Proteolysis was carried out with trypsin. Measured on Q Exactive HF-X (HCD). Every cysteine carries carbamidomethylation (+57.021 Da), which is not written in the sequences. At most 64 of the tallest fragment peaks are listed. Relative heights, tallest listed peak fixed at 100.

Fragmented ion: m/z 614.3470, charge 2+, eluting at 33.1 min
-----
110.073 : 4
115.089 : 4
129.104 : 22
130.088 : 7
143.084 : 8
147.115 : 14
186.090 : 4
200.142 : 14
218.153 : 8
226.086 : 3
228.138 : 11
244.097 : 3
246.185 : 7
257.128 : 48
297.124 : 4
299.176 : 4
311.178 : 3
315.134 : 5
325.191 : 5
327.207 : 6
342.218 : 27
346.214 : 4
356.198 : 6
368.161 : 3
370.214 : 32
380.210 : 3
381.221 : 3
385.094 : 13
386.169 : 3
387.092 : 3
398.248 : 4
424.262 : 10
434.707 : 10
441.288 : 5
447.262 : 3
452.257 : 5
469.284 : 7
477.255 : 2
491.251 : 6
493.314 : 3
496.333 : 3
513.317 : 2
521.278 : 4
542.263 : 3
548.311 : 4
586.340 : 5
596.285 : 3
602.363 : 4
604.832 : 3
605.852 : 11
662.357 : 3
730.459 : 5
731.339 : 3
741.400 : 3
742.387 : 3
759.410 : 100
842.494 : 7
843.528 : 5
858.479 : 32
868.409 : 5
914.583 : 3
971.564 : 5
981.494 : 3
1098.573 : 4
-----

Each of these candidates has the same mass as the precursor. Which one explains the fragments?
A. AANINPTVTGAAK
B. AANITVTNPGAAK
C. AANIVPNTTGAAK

AANIVPNTTGAAK, labeled C.

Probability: 99%
Fragment matches:
mz,ion
147.115,y1
218.153,y2
346.214,y4
447.262,y5
548.311,y6
662.357,y7
759.410,y8
380.210,y8++
858.479,y9
971.564,y10
143.084,b2
257.128,b3
370.214,b4
469.284,b5
129.104,y1-H2O
130.088,y1-NH3
200.142,y2-H2O
741.400,y8-H2O
742.387,y8-NH3
452.257,b5-NH3
115.089,a2
342.218,a4
441.288,a5
186.090,internal-AN
228.138,internal-NI
299.176,internal-ANI
311.178,internal-VPN
327.207,internal-NIV
398.248,internal-ANIV
424.262,internal-NIVP
542.263,internal-PNTTGA